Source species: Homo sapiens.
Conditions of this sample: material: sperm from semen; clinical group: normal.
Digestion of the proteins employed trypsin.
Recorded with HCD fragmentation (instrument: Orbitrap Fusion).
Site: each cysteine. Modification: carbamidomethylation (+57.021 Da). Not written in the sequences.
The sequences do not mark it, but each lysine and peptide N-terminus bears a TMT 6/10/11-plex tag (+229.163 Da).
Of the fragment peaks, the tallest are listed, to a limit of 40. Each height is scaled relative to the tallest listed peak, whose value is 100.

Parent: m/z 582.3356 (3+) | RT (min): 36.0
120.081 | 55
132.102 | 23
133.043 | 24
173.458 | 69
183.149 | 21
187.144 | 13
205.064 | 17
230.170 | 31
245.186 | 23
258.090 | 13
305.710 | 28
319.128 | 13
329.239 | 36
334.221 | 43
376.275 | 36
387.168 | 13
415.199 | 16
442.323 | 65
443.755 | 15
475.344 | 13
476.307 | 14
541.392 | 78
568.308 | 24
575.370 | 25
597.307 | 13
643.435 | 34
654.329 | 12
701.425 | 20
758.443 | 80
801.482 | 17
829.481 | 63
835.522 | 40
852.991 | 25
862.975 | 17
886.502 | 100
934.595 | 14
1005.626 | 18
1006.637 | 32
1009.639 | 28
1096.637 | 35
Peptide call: VLVCGAGPIGM[+15.9949]VTLL
Confidence: 0.98
PTMs: oxidation on M11 | Formula: C75[13C]4H138N17[15N]O21S2 | Monoisotopic mass: 1743.9830 Da | Share of listed intensity explained: 50% | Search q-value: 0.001 | Source protein: Sorbitol dehydrogenase (SORD, Q00796) | Position in protein: 176-190 | Taxon: Homo sapiens | Specificity: one end was not made by the enzyme | Order not shown by the fragments: P8-I9, G10-T13
Fragment assignments: 132.102 is y(1) +L, 245.186 is y(2) +L, 329.239 is b(1) +V, 442.323 is b(2) +L, 541.392 is b(3) +V, 701.425 is b(4) +C, 758.443 is b(5) +G, 829.481 is b(6) +A, 886.502 is b(7) +G, 1096.637 is b(9) +PI, 801.482 is a(6), 205.064 is int. GM[+15.9949], 415.199 is int. PIGM[+15.9949], 133.043 is imm. C(cam), 230.170 is whole tag